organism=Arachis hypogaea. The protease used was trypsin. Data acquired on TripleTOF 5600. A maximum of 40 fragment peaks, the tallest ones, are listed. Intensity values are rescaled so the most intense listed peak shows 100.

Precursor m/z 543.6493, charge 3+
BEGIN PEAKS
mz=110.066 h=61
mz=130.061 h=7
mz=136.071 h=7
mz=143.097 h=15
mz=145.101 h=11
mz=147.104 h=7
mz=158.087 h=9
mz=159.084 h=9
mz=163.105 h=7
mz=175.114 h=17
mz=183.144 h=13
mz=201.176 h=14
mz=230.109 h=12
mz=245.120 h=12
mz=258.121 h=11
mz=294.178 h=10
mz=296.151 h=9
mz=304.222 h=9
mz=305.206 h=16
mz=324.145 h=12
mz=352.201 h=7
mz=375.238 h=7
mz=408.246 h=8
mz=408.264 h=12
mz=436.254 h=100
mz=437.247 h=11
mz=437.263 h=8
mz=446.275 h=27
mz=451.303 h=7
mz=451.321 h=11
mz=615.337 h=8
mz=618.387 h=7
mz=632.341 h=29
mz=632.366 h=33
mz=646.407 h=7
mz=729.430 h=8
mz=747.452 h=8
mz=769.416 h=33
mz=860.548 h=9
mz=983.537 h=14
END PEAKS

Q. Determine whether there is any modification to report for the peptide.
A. Yes. Present: an iTRAQ 8-plex tag on the N-terminus.

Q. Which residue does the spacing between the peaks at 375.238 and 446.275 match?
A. Between the peaks lies a gap of 71.037, matching alanine (A), for which the residue mass is 71.037.

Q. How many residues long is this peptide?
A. Number of residues: 11.

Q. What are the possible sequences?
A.
1. [+304.2054]-MPITLHWALSR: 0.99

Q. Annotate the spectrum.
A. y3 at 375.238; y4 at 446.275; y5 at 632.341; y6 at 769.416; y8 at 983.537; b1 at 436.254; b4 at 747.452; y2-NH3 at 245.120; y5-NH3 at 615.337; b4-H2O at 729.430; a1 at 408.264; a3 at 618.387; HW-CO internal at 296.151; HW internal at 324.145; TLH internal at 352.201

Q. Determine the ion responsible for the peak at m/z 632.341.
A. m/z: 632.341 | Ion: y5 | Description: the last 5 residues (WALSR), charge 1+

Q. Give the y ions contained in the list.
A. y3, y4, y5, y6 and y8.